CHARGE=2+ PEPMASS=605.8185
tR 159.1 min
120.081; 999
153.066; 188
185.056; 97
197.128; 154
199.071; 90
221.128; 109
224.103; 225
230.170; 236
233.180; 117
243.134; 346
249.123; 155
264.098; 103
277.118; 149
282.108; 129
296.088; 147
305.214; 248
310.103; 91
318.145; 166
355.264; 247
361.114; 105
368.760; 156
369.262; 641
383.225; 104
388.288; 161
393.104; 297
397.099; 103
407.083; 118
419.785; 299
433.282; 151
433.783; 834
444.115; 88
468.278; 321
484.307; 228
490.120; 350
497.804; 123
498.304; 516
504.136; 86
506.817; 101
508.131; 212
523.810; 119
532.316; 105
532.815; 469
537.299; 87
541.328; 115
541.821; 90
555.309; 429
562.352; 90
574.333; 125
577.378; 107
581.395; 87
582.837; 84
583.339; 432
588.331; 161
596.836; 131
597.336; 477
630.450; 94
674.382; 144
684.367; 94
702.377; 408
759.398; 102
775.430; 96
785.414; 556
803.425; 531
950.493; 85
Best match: (+304.21)-YSFTFEL [fairly high, 95%]
Elemental formula: C53[13C]7H84N8[15N]2O16
Bonds covered: 5 of 6
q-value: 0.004
Observed mass: 1209.622 Da
Residues whose order the peaks leave open: E6-L7
Annotated peaks:
- 120.081: imm. F
- 243.134: y2-18
- 305.214: whole tag
- 468.278: b1
- 537.299: b2-18
- 555.309: b2
- 674.382: a3
- 684.367: b3-18
- 702.377: b3
- 775.430: a4
- 785.414: b4-18
- 803.425: b4
- 950.493: b5

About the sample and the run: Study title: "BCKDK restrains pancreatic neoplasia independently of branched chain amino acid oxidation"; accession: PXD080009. Material from Mus musculus was analysed. Conditions of this sample: material: pancreas tissue; extract: phosphopeptide enrichment (Fe-NTA). Enzyme: trypsin. Precursors were fragmented using HCD; instrument: Orbitrap Fusion Lumos.